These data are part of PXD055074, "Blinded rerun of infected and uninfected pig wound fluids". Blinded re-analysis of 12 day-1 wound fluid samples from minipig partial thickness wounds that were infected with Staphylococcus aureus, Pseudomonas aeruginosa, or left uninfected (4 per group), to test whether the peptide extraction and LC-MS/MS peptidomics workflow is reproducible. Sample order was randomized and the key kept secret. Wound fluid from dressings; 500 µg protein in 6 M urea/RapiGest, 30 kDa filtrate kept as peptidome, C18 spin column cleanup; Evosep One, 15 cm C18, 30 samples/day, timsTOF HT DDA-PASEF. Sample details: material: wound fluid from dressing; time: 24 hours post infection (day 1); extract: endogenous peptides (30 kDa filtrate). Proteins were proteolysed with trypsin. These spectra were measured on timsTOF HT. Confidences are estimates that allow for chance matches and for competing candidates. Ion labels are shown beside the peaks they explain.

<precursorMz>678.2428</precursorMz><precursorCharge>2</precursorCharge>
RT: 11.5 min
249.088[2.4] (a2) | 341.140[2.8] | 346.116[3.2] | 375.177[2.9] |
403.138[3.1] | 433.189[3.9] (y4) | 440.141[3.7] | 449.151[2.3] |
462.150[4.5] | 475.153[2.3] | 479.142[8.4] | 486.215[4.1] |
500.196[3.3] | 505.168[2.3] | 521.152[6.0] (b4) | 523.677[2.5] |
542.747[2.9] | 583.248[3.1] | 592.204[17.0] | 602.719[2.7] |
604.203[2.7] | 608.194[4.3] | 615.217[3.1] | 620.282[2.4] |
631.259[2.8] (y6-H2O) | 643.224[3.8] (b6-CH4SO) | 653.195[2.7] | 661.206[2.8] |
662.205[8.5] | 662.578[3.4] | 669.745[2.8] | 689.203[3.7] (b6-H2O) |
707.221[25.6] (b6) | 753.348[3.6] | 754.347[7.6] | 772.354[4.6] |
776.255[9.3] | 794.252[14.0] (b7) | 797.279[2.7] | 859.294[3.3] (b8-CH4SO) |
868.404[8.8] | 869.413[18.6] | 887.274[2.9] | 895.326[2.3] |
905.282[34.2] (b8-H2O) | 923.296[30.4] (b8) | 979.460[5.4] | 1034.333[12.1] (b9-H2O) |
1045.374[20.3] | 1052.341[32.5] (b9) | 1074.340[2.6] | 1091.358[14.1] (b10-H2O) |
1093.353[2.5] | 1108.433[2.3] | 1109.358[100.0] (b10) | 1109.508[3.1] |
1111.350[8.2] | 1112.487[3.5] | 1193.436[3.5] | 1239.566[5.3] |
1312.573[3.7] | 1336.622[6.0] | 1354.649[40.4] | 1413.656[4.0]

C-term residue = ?
D (aspartate).

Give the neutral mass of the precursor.
From (m/z − 1.00728) × 2 we get 1354.471 Da.

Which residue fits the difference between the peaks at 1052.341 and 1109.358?
The two peaks differ by 57.017; this matches glycine (G), residue mass 57.021.

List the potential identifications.
  M(ox)EDEADSEEGLD (confidence 99%)

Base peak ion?
You are looking at b10 at m/z 1109.358, which corresponds to the first 10 residues (MEDEADSEEG), charge 1+.

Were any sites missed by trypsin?
Count: 0.

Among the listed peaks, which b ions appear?
b4, b6, b7, b8, b9 and b10.